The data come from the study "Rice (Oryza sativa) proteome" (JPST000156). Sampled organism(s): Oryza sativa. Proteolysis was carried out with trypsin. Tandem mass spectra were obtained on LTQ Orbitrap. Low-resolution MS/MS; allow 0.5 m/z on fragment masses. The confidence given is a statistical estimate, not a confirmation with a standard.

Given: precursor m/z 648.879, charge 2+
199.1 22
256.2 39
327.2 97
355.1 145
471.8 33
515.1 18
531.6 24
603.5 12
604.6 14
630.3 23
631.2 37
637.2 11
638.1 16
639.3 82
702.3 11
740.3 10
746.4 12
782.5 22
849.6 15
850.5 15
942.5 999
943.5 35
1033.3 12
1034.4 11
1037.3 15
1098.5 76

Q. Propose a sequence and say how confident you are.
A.
1. VVGVPVSLNGDLK - 99%

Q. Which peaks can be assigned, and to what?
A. b2 199.1; b3 256.2; a4 327.2; b4 355.1; y9 2+ 471.8; y9 942.5; y9 isotope 943.5; y11 1098.5

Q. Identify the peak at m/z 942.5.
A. m/z 942.5 is identified as y9, representing the last 9 residues (PVSLNGDLK), charge 1+.